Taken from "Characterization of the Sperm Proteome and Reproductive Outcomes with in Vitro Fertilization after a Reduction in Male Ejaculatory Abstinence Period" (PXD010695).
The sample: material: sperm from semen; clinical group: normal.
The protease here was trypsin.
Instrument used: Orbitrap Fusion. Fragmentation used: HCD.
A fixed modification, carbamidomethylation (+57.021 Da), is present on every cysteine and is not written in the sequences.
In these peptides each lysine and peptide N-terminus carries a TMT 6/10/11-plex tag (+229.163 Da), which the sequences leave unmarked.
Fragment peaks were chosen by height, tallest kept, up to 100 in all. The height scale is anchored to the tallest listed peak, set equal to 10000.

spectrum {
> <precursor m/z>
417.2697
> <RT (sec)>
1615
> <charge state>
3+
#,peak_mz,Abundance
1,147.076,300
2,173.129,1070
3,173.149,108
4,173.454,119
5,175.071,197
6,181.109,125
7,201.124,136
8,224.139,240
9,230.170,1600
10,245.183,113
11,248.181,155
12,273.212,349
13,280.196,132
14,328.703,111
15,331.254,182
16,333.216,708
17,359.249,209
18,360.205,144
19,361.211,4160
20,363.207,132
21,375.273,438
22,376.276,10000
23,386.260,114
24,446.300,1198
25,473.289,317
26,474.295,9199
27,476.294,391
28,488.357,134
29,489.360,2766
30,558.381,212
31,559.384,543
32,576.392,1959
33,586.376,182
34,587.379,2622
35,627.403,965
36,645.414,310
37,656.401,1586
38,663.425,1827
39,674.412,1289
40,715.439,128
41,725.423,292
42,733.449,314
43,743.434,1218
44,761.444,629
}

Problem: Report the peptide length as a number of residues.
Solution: The peptide has 7 residues.

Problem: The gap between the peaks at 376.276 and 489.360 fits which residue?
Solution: The peaks are 113.084 apart, matching leucine or isoleucine (L/I) with residue mass 113.084.

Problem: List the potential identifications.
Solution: MLISSIK, probability 99%

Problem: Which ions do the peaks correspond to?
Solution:
internal SS-CO: 147.076
internal IS-CO: 173.129
internal SS: 175.071
internal IS: 201.124
tag ion: 230.170
y_2²⁺: 245.183
a_1: 333.216
y_1-NH3: 359.249
b_1: 361.211
y_1: 376.276
a_2: 446.300
b_2: 474.295
y_2: 489.360
y_3-H2O: 558.381
a_3: 559.384
y_3: 576.392
b_3: 587.379
y_4-H2O: 645.414
b_4-H2O: 656.401
y_4: 663.425
b_4: 674.412
a_5: 733.449
b_5-H2O: 743.434
b_5: 761.444

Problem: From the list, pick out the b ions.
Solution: b1, b2, b3, b4 and b5.

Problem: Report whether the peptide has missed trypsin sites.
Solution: No missed sites.